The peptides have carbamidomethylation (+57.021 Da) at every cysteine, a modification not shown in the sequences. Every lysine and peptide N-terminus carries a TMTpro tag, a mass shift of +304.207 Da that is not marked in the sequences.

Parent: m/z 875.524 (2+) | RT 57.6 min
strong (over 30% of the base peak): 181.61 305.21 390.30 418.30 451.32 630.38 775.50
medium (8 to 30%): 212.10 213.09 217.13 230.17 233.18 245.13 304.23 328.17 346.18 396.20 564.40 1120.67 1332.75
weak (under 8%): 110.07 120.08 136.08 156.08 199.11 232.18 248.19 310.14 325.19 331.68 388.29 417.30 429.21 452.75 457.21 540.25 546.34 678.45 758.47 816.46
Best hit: LPDPFTPNLK, 0.99
Mods: only the fixed ones; Formula: C70[13C]14H134N14[15N]4O21; Calculated monoisotopic mass: 1749.0322 Da; Explained intensity: 78%; Bond coverage: 6 of 9; Protein match: CCR4-NOT transcription complex subunit 1 (CNOT1, A5YKK6); Organism: Homo sapiens
Ions assigned: immonium F 120.08; internal TP 199.11; internal PN 212.10; internal PD 213.09; internal PF-CO 217.13; internal PF 245.13; tag ion 305.21; internal PDP 310.14; internal PNL 325.19; internal PFT-H2O 328.17; internal PFT 346.18; a1+ 390.30; b1+ 418.30; y1+ 451.32; internal PDPF 457.21; y2+ 564.40; b3+ 630.38; y3+ 678.45; y4-NH3+ 758.47; y4+ 775.50; y7+ 1120.67; y9+ 1332.75

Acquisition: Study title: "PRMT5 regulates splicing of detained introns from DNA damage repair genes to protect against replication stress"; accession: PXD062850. Biological source: Homo sapiens. The study asks why Merkel cell carcinoma cells are sensitive to PRMT5 inhibition. Cells were treated with a PRMT5 inhibitor for 4, 8 or 12 days and profiled by multiplexed TMT proteomics, alongside CRISPR screening and transcriptome analysis of detained intron splicing. Conditions of this sample: material: Merkel cell carcinoma cells. The proteins had been digested by trypsin. The measurements used Orbitrap Eclipse as the mass spectrometer and HCD for fragmentation.